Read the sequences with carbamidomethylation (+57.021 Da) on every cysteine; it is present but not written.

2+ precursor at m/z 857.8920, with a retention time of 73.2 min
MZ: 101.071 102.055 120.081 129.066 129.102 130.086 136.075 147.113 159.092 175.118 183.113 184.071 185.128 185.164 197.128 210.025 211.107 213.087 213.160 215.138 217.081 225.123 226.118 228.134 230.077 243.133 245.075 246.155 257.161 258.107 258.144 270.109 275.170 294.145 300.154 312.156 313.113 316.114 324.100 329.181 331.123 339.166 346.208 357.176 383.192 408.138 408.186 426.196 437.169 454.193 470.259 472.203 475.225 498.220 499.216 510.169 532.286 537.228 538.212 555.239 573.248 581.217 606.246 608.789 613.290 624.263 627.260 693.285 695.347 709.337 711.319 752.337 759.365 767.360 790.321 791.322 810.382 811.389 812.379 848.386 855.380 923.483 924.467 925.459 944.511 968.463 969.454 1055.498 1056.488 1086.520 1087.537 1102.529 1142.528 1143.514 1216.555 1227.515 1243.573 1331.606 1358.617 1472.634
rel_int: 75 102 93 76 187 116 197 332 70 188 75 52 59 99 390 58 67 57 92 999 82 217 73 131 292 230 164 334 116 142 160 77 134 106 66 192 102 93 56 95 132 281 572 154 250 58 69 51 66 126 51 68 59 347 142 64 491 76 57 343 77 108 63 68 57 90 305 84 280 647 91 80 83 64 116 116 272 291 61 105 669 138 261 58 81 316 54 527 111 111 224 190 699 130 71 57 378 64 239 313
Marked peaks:
147.113  y1 +K
275.170  y2 +Q
346.208  y3 +A
532.286  y4 +W
695.347  y5 +Y
855.380  y6 +C
968.463  y7 +I
1055.498  y8 +S
1142.528  y9 +S
1243.573  y10 +T
1472.634  y12 +ND
243.133  b2 +EI
357.176  b3 +N
472.203  b4 +D
573.248  b5 +T
129.102  y1-H2O
130.086  y1-NH3
257.161  y2-H2O
258.144  y2-NH3
613.290  y10-H2O++
225.123  b2-H2O
339.166  b3-H2O
454.193  b4-H2O
555.239  b5-H2O
102.055  a1
215.138  a2
329.181  a3
217.081  int(DT)
228.134  int(IN)
230.077  int(ND)
313.113  int(NDT-H2O)
324.100  int(CY)
331.123  int(NDT)
581.217  int(CYWA)
101.071  imm Q
136.075  imm Y
159.092  imm W
Likeliest peptide: EINDTSSICYWAQK, confident
Mods: only the fixed ones | Calculated monoisotopic mass: 1713.7668 Da | Explained intensity: 53% | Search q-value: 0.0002 | Residues whose order the peaks leave open: E1-I2

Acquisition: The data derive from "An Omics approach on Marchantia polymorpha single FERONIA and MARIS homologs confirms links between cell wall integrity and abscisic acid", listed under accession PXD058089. Sampled organism(s): Marchantia polymorpha. Experimental condition: run type: fraction series; material: thallus with rhizoids; pooled conditions: Tak-1, Tak-2, Mpfer-1, Mpmri-1; extract: strong cation exchange fractionation; fraction: SCX fraction 5. Enzyme: trypsin. MS/MS on Q Exactive Plus, fragmentation by HCD.